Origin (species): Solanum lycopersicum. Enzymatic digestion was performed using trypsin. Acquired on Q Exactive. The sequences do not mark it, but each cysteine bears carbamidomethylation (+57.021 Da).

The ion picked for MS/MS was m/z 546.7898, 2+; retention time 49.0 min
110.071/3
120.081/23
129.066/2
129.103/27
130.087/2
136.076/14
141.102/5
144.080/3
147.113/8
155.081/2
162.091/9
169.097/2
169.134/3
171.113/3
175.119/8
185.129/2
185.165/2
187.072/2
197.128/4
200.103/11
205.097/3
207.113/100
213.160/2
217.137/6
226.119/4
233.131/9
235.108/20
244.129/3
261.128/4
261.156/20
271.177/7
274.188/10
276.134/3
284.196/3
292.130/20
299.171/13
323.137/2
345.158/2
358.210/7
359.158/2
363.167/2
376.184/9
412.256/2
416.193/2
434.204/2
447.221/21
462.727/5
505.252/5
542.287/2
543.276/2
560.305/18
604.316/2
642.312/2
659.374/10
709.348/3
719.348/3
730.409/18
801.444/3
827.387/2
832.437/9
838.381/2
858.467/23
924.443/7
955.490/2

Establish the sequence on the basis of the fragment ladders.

Given a precursor m/z of 546.7898 and a charge of 2+, the neutral mass equals 1091.565 Da.

The y ions, taken from the C-terminus, build up from water plus a proton (19.018):
y1 147.113: +128.095 = K
y2 261.156: +114.043 = N
y3 376.184: +115.028 = D
y4 447.221: +71.037 = A
y5 560.305: +113.084 = L/I
y6 659.374: +99.069 = V
y7 730.409: +71.035 = A
y8 801.444: +71.035 = A
y9 858.467: +57.023 = G
Final y -> MH+: 234.11 = tentatively A + Y, or F + S, or H + P, order unknown

The b-ion series, read from the N-terminus, with a start of 1.007 (one proton):
b2 235.108: +234.101 = tentatively A + Y, or F + S, or H + P, order unknown
b3 292.130: +57.022 = G
b4 363.167: +71.037 = A
b5 434.204: +71.037 = A

Together the steps give <gap 234.101>GAAVLADNK, with each open stretch written as its mass. L stands for leucine or isoleucine, which have the same mass.

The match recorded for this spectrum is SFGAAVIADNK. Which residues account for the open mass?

234.101: SF, 234.100 by calculation
Peptide mass: 1091.561 Da (calculated).

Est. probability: 0.99
Ion assignments: 120.081 [immonium F], 129.066 [internal GA], 129.103 [y(1)-H2O], 130.087 [y(1)-NH3], 147.113 [y(1)], 171.113 [internal AV], 185.129 [internal IA], 185.165 [internal VI-CO], 187.072 [internal AD], 200.103 [internal GAA], 205.097 [internal FG], 207.113 [a(2)], 213.160 [internal VI], 235.108 [b(2)], 244.129 [y(2)-NH3], 261.156 [y(2)], 276.134 [internal FGA], 284.196 [internal AVI], 292.130 [b(3)], 299.171 [internal GAAV], 345.158 [b(4)-H2O], 359.158 [y(3)-NH3], 363.167 [b(4)], 376.184 [y(3)], 416.193 [b(5)-H2O], 434.204 [b(5)], 447.221 [y(4)], 543.276 [y(5)-NH3], 560.305 [y(5)], 659.374 [y(6)], 730.409 [y(7)], 801.444 [y(8)], 858.467 [y(9)]